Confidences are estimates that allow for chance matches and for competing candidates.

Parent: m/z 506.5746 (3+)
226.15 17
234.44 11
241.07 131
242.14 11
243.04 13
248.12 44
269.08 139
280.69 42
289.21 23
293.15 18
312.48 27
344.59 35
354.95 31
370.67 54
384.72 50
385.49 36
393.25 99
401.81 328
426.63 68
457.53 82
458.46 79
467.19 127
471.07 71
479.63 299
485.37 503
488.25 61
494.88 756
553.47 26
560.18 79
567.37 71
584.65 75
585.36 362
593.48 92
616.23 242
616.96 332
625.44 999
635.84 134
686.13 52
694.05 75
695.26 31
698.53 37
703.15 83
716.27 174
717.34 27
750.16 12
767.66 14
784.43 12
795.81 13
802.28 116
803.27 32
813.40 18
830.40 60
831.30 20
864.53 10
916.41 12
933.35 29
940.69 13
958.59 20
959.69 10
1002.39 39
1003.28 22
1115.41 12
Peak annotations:
248.12  y2+ +TK
585.36  y5+ +SIH
716.27  y6+ +M
830.40  y7+ +N
479.63  y8++ +Q
553.47  y9++ +M[Oxidation]
625.44  y11++ +SG
269.08  b2+ +[Delta:H(2)C(2)]-LE
560.18  b5+ +SGM[Oxidation]
344.59  b6++ +Q
802.28  b7+ +N
401.81  b7++
933.35  b8+ +M
467.19  b8++
635.84  b11++ +SIH
616.23  y11-H2O++
1002.39  b9-H2O+
241.07  a2+
717.34  y6+ 13C
803.27  b7+ 13C
831.30  y7+ 13C
1003.28  b9-H2O+ 13C
Proposed sequence: [Delta:H(2)C(2)]-LESGM[Oxidation]QNMSIHTK
Certainty: 0.80
Neutral mass: 1516.702 Da

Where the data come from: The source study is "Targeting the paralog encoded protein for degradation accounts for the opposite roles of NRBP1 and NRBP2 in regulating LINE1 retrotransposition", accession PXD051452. Sample species: Homo sapiens. Experimental condition: strain: MCF-7; material: cells; extract: immunoprecipitate, in-gel trypsin digest. Enzyme: trypsin. MS2 resolution: low (0.5 m/z tolerance).